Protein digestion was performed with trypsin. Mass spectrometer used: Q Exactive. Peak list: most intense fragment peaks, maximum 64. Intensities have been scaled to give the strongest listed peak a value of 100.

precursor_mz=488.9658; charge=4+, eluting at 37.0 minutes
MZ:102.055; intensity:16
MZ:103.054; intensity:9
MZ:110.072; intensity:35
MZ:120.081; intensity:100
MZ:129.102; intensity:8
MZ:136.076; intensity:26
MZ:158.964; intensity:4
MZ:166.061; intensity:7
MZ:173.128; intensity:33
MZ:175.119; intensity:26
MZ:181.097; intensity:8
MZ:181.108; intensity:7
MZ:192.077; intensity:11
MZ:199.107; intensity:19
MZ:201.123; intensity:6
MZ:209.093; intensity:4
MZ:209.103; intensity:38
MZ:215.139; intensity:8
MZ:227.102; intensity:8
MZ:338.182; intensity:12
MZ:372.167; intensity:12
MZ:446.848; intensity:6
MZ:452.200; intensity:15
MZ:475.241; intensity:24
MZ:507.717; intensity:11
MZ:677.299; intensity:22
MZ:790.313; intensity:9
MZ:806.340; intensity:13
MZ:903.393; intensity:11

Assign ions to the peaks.
immonium E (102.06) | immonium H (110.07) | immonium F (120.08) | immonium Y (136.08) | internal SL-CO (173.13) | y1 (175.12) | a2 (181.11) | internal EP-CO (199.11) | internal SL (201.12) | internal EP-H2O (209.09) | b2 (209.10) | internal EP (227.10) | y2 (338.18) | b3 (372.17) | y7²⁺ (452.20) | y3 (475.24) | y8-H2O²⁺ (507.72) | y5 (677.30) | b7-H2O (790.31) | y6 (806.34) | y7 (903.39)

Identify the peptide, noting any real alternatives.
AHYDSFSLEPESDHYR (0.99)